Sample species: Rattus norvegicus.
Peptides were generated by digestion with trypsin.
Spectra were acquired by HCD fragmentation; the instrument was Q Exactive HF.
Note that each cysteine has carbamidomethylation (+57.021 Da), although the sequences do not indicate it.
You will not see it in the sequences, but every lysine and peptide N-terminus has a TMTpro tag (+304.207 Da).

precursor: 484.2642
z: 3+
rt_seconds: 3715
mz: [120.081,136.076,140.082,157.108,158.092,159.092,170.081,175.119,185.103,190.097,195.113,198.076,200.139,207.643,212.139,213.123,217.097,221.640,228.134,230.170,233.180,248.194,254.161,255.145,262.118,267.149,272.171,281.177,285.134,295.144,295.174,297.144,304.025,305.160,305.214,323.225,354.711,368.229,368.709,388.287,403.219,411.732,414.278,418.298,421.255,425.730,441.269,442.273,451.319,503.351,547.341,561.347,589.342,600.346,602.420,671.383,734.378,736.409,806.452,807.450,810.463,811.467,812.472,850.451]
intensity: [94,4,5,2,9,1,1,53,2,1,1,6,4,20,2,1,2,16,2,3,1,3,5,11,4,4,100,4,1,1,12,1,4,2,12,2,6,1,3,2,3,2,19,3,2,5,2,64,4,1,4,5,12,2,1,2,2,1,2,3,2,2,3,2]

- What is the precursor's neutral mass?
  Evaluating 3 × (m/z − 1.00728) gives 1449.771 Da.

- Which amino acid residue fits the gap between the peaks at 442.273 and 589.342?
  Gap 147.069: phenylalanine (F), residue mass 147.068.

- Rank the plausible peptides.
  1) HFFNITDPR 99%

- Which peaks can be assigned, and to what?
    175.119 y1
  272.171 y2
  442.273 b1
  221.640 b1 2+
  589.342 b2
  295.174 b2 2+
  736.409 b3
  368.709 b3 2+
  850.451 b4
  425.730 b4 2+
  157.108 y1-H2O
  158.092 y1-NH3
  254.161 y2-H2O
  255.145 y2-NH3
  414.278 a1
  561.347 a2
  200.139 int. NI-CO
  228.134 int. NI
  262.118 int. FN
  267.149 int. FF-CO
  295.144 int. FF
  120.081 imm. F
  305.214 tag ion

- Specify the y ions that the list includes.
  y1 and y2.

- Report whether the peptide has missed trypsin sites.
  No.